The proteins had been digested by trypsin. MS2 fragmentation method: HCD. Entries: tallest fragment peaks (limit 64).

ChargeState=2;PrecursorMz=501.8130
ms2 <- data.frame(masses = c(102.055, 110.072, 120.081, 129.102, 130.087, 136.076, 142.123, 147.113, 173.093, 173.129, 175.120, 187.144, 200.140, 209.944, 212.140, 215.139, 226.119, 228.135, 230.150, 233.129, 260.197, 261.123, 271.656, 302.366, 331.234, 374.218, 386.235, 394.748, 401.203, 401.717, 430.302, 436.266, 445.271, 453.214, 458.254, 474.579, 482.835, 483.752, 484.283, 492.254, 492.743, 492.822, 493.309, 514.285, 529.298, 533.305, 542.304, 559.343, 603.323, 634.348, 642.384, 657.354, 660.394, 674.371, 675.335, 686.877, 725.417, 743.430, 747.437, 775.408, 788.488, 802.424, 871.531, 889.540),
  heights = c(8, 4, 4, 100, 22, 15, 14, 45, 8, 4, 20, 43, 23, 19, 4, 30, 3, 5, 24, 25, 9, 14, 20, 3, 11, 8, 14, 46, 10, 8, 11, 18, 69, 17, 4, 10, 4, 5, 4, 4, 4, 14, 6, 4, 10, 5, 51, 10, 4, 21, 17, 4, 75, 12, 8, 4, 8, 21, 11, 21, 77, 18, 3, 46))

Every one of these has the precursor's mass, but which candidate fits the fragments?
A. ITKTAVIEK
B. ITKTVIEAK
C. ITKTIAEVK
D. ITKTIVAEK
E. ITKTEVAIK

ITKTEVAIK, candidate E. Totals of matched b and y ions: 8 for A, 8 for B, 8 for C, 8 for D and 12 for E.

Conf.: 99%
Matched peaks: 147.113 is y1 | 260.197 is y2 | 331.234 is y3 | 430.302 is y4 | 559.343 is y5 | 660.394 is y6 | 788.488 is y7 | 394.748 is y7^2 | 889.540 is y8 | 445.271 is y8^2 | 215.139 is b2 | 743.430 is b7 | 129.102 is y1-18 | 130.087 is y1-17 | 642.384 is y6-18 | 386.235 is y7-17^2 | 871.531 is y8-18 | 436.266 is y8-18^2 | 725.417 is b7-18 | 187.144 is a2 | 212.140 is int. TK-18 | 230.150 is int. TK | 401.203 is int. TEVA | 102.055 is immonium E